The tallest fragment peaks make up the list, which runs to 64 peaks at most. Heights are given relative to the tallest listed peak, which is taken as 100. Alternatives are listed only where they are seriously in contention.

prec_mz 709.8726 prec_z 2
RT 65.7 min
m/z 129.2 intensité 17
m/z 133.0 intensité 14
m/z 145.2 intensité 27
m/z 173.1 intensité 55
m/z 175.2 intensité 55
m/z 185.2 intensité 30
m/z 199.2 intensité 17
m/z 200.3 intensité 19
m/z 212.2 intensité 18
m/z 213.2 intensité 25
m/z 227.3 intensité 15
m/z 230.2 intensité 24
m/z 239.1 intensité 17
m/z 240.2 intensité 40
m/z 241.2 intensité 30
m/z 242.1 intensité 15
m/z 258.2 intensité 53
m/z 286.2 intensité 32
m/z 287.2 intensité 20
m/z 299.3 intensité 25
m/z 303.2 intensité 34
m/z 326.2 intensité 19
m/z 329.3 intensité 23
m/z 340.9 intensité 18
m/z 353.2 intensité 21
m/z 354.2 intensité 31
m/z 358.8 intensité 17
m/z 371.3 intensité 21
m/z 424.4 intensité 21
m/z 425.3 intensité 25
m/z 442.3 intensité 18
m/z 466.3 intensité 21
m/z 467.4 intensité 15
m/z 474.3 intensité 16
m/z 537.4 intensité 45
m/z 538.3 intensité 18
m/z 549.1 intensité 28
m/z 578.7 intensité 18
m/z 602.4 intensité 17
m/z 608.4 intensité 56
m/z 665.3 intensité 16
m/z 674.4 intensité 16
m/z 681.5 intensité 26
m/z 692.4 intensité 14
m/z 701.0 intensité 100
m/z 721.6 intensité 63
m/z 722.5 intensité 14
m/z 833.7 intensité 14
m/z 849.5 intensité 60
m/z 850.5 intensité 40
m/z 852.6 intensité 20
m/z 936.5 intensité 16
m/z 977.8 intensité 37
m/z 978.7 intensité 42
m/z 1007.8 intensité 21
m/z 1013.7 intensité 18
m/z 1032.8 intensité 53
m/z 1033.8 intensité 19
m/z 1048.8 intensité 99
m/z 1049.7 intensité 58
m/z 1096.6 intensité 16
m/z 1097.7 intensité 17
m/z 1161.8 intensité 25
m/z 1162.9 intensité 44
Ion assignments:
175.2,y_1
303.2,y_3
466.3,y_4
537.4,y_5
608.4,y_6
721.6,y_7
849.5,y_8
977.8,y_9
1048.8,y_10
1161.8,y_11
258.2,b_2
371.3,b_3
442.3,b_4
240.2,b_2-H2O
353.2,b_3-H2O
354.2,b_3-NH3
424.4,b_4-H2O
681.5,b_6-NH3
230.2,a_2
425.3,b_4-NH3 or y_8++
701.0,parent-H2O++
538.3,y_5 13C
722.5,y_7 13C
850.5,y_8 13C
1049.7,y_10 13C
Peptide: QEIAQQLAAYGAR [99%]
Theoretical neutral mass: 1417.7314 Da; Backbone bonds with an ion: 10 of 12; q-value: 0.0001; From protein: peptidylprolyl isomerase (DR_0071, Q9RY79); Taxon: Deinococcus radiodurans; Precursor neutral mass: 1417.731 Da

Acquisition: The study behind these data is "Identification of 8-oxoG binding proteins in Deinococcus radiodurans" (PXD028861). organism=Deinococcus radiodurans R1 = ATCC 13939 = DSM 20539. Sample conditions: strain: R1 (ATCC 13939); material: whole-cell lysate; genotype: wild type; treatment: 8-oxoG-modified RNA bait; medium: TGY; time: harvested at OD600 0.8; extract: RNA affinity pull-down eluate. Digestion: trypsin. MS/MS fragmentation: HCD. Low-resolution MS/MS; allow 0.5 m/z on fragment masses.